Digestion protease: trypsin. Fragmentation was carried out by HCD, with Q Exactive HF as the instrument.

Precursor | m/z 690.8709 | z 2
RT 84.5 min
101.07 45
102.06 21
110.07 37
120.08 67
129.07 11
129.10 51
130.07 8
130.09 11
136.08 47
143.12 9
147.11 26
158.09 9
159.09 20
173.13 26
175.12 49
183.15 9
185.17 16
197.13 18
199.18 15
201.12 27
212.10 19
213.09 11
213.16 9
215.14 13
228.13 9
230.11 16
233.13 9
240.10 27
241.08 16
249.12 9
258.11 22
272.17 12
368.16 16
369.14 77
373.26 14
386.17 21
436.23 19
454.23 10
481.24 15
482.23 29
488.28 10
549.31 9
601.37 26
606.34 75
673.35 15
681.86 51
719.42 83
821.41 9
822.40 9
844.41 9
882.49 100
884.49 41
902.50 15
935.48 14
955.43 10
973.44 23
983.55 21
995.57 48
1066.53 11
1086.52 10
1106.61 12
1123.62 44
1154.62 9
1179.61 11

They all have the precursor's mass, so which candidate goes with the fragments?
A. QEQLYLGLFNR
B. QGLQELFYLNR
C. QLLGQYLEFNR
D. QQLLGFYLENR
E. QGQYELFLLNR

Answer: A
For the b and y ions, the match counts are 10 for A, 1 for B, 2 for C, 1 for D and 1 for E.

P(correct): 0.99
Fragment annotation: 101.07 (a1) | 102.06 (immonium E) | 120.08 (immonium F) | 136.08 (immonium Y) | 158.09 (y1-NH3) | 175.12 (y1) | 230.11 (a2) | 240.10 (b2-H2O) | 241.08 (b2-NH3) | 258.11 (b2) | 368.16 (b3-H2O) | 369.14 (b3-NH3) | 386.17 (b3) | 436.23 (y3) | 481.24 (b4-H2O) | 482.23 (b4-NH3) | 549.31 (y4) | 606.34 (y5) | 681.86 (precursor-H2O²⁺) | 719.42 (y6) | 882.49 (y7) | 995.57 (y8) | 1106.61 (y9-NH3) | 1123.62 (y9)